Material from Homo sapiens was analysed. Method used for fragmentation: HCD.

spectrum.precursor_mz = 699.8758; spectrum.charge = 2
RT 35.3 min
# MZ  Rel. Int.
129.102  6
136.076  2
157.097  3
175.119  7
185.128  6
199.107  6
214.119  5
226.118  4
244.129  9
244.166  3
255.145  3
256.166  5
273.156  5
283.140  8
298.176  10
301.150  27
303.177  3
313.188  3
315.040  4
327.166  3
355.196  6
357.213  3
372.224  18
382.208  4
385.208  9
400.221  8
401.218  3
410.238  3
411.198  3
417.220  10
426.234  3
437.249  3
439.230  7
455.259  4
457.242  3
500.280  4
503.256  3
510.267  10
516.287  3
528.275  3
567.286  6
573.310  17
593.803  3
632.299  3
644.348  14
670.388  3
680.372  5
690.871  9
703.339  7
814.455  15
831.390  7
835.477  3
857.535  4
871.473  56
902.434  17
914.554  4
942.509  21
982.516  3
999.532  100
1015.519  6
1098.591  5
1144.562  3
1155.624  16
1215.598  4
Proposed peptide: SGVGVGAGLGAGVNQR
How sure: very strong
Formula: C57H99N21O20
Calculated mass: 1397.7375 Da
Precursor error: -0.3 ppm
Backbone bonds with an ion: 12 of 15
From protein: Transcription factor SOX-2 (SOX2, P48431)
Order not fixed by the main ion series: S1-V3, L9-G10
Identified fragments: {"175.119": "y1+", "303.177": "y2+", "417.220": "y3+", "516.287": "y4+", "573.310": "y5+", "644.348": "y6+", "814.455": "y8+", "871.473": "y9+", "942.509": "y10+", "999.532": "y11+", "1098.591": "y12+", "1155.624": "y13+", "244.129": "b3+", "301.150": "b4+", "400.221": "b5+", "457.242": "b6+", "528.275": "b7+", "226.118": "b3-H2O+", "283.140": "b4-H2O+", "382.208": "b5-H2O+", "439.230": "b6-H2O+", "510.267": "b7-H2O+", "567.286": "b8-H2O+", "680.372": "b9-H2O+", "273.156": "a4+", "372.224": "a5+", "500.280": "a7+", "690.871": "p-H2O++", "129.102": "int. GV-CO", "157.097": "int. GV", "214.119": "int. VN", "256.166": "int. VGV", "313.188": "int. GVGV"}